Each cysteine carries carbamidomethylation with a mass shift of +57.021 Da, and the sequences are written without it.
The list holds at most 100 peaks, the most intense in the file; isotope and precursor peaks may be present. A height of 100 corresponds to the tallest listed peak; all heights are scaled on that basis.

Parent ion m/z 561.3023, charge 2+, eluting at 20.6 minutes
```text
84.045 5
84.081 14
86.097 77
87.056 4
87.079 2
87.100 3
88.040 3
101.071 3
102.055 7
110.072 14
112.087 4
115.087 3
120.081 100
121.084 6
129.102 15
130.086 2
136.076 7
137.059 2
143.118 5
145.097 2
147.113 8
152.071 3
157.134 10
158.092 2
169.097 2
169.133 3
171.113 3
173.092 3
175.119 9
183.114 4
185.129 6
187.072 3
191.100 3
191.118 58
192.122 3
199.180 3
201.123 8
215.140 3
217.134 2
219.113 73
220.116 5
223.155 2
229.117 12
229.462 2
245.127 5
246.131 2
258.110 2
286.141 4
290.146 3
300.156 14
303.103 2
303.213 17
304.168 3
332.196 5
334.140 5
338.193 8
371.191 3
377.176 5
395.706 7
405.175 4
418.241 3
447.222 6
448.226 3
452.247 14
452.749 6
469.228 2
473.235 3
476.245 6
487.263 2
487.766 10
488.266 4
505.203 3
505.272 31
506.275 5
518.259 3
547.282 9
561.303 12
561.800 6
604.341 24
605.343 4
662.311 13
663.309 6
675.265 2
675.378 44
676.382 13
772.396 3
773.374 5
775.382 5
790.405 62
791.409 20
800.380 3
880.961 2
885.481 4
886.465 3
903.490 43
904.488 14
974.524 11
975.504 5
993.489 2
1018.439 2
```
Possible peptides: {"FALDAVSDRK": 0.99}
Precursor mass error: +2.1 ppm | Explained intensity: 82% | Backbone bonds with an ion: 9 of 9 | Protein: Putative iron-sulfur cluster-binding protein (HMP0721_2473, E6MKD7) | Location: 409-418 | Species: Pseudoramibacter alactolyticus | Neutral mass: 1120.590 Da | Order not fixed by the main ion series: none
Fragment ions: 120.08 [F immonium] | 86.10 [L/I immonium] | 219.11 [b2] | 790.41 [y7] | 191.12 [a2] | 675.38 [y6] | 903.49 [y8] | 505.27 [y4] | 604.34 [y5] | 791.41 [y7 isotope] | 303.21 [y2] | 129.10 [y1-H2O] | 452.25 [y8++] | 300.16 [int ALD] | 904.49 [y8 isotope] | 84.08 [K-NH3 immonium] | 676.38 [y6 isotope] | 561.30 [prec++] | 229.12 [int LD] | 974.52 [y9] | 487.77 [y9++] | 157.13 [int AL-CO] | 147.11 [y1] | 338.19 [y6++] | 201.12 [int LD-CO] | 395.71 [y7++] | 185.13 [int AL] | 447.22 [b4] | 452.75 [y8++ isotope] | 121.08 [F immonium isotope] | 561.80 [prec++ isotope] | 332.20 [b3] | 773.37 [y7-NH3] | 143.12 [int AV-CO] | 506.28 [y4 isotope] | 220.12 [b2 isotope] | 605.34 [y5 isotope] | 885.48 [y8-H2O] | 488.27 [y9++ isotope] | 112.09 [R-NH3 immonium] | 286.14 [int DAV] | 87.10 [L/I immonium isotope] | 192.12 [a2 isotope] | 371.19 [int ALDA] | 418.24 [y3] | 187.07 [int DA] | 772.40 [y7-H2O] | 518.26 [b5] | 171.11 [int AV] | 88.04 [D immonium] | 886.47 [y8-NH3] | 448.23 [b4 isotope] | 130.09 [y1-NH3] | 487.26 [y4-H2O]

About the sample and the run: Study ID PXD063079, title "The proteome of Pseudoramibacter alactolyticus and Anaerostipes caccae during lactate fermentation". The study covers Anaerostipes caccae and Pseudoramibacter alactolyticus. The sample: material: cells; time: mid-exponential phase. Digestion of the proteins employed trypsin. Precursors were fragmented using HCD; instrument: Q Exactive.